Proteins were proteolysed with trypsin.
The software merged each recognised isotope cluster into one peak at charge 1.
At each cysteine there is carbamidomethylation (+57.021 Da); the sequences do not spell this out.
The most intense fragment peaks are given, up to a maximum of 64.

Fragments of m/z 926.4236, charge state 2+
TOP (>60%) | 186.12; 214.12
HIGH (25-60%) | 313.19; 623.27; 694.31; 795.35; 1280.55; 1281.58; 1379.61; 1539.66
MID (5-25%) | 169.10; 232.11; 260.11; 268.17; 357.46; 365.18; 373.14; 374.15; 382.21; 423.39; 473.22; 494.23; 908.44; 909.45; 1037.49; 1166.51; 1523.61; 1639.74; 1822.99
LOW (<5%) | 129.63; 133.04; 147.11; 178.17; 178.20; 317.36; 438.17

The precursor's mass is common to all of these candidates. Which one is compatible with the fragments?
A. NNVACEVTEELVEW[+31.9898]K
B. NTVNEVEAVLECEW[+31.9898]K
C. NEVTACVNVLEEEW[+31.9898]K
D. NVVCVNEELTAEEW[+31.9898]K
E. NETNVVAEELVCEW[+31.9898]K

NVVCVNEELTAEEW[+31.9898]K (D). The b and y ions that match come to 3 for A, 3 for B, 4 for C, 15 for D and 3 for E.

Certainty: high
Fragment matches: 147.11 = y1+; 365.18 = y2+; 494.23 = y3+; 623.27 = y4+; 694.31 = y5+; 795.35 = y6+; 908.44 = y7+; 1037.49 = y8+; 1166.51 = y9+; 1280.55 = y10+; 1379.61 = y11+; 1539.66 = y12+; 214.12 = b2+; 313.19 = b3+; 473.22 = b4+; 186.12 = a2+; 232.11 = VC-CO internal; 260.11 = VC internal; 373.14 = NEE internal; 374.15 = CVN internal; 133.04 = immonium C(cam)